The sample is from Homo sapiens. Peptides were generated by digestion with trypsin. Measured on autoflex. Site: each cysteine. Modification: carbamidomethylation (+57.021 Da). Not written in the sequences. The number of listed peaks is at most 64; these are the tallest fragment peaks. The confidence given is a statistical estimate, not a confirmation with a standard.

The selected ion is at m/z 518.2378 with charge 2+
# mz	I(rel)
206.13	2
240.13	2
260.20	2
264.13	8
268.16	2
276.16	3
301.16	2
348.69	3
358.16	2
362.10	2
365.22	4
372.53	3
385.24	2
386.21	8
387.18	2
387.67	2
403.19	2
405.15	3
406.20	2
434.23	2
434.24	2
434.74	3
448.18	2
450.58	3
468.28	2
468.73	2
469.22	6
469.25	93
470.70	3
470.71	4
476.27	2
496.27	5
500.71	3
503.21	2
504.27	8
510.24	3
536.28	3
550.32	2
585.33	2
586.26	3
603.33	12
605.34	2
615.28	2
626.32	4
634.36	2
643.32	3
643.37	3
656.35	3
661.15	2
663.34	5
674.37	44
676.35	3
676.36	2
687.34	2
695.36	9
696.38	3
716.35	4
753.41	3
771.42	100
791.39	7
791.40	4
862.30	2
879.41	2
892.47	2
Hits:
* S(ph)PPAVVEEK (99%)
Elemental formula: C42H71N10O18P
Error: -7.2 ppm
Matched intensity: 70%
Backbone bonds with an ion: 6 of 8
Protein: Zinc finger protein 618 (ZNF618, Q5T7W0)
Position in protein: 429-437
Peak labels: 264.13: b3-H3PO4, 268.16: int PAV, 276.16: y2, 358.16: int VEE, 362.10: b3, 386.21: y7²⁺, 434.24: b5-H3PO4, 434.74: y8²⁺, 469.25: precursor-H3PO4²⁺, 496.27: int PAVVE, 504.27: y4, 585.33: y5-H2O, 603.33: y5, 656.35: y6-H2O, 674.37: y6, 753.41: y7-H2O, 771.42: y7, 791.40: b8-H3PO4